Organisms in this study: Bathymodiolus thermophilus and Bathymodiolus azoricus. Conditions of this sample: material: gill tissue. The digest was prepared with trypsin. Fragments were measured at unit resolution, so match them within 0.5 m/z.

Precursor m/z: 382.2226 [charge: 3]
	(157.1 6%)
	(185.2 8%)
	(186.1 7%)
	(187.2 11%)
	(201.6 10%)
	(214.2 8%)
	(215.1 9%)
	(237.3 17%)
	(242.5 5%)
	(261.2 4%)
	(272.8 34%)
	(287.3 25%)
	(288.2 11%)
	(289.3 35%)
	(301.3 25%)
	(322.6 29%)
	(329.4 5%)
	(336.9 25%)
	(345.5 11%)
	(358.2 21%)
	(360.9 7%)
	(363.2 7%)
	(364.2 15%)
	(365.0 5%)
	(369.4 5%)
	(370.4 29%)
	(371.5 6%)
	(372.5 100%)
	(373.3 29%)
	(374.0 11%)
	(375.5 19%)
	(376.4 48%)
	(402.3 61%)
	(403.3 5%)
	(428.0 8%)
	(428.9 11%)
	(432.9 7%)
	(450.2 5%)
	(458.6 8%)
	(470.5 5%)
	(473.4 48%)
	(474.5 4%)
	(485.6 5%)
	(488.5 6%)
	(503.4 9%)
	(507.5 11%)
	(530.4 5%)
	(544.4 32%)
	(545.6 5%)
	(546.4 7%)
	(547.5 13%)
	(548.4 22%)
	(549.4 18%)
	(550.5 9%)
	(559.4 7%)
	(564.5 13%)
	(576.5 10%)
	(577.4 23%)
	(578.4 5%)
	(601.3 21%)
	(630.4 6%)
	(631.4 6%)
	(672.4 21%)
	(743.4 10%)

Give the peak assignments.
ion	m/z
y2	289.3
y3	402.3
y4	473.4
y4++	237.3
y5	544.4
y5++	272.8
y6++	329.4
y9++	507.5
b5	601.3
b5++	301.3
b6	672.4
b6++	336.9
b7	743.4
b7++	372.5
b8++	428.9
y1-H2O	157.1
precursor-H2O+++	376.4
y3 isotope	403.3
y4 isotope	474.5
y5 isotope	545.6

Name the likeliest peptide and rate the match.
  MKEVLAAINR (secure)

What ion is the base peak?
Assignment for m/z 372.5: b7++, i.e. the first 7 residues (MKEVLAA), charge 2+.

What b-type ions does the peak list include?
b5, b6, b7 and b8.

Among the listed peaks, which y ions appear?
y2, y3, y4, y5, y6 and y9.